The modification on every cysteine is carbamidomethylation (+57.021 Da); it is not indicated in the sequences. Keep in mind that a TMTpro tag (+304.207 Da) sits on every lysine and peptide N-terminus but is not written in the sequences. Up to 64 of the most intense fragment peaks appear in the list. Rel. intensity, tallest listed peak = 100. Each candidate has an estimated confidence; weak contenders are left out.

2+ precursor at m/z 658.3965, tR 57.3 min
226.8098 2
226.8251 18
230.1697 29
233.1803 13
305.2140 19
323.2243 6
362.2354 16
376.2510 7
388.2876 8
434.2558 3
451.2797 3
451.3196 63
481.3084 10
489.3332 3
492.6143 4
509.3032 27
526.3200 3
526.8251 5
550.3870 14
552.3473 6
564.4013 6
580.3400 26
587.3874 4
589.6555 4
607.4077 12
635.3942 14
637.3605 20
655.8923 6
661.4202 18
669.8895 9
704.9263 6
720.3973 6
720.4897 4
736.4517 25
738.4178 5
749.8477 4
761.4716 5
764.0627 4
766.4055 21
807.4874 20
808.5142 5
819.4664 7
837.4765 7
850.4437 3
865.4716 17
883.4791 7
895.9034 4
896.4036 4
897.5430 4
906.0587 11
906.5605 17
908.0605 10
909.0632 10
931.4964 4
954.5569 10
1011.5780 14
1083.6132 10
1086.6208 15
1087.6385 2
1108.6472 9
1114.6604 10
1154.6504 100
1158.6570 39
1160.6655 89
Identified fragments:
451.3196,y1
550.3870,y2
736.4517,y4
807.4874,y5
954.5569,y6
362.2354,b1
509.3032,b2
580.3400,b3
637.3605,b4
766.4055,b5
865.4716,b6
661.4202,y3-H2O
481.3084,a2
552.3473,a3
837.4765,a6
305.2140,cleaved tag
ID: GFAGT[+27.9949]VK
Posterior probability: 0.90
Modifications: formylation on T5
Theoretical neutral mass: 1314.7793 Da
Mass error: -0.6 ppm
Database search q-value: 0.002

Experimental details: The protease used was trypsin. Note that the instrument was Orbitrap Fusion Lumos.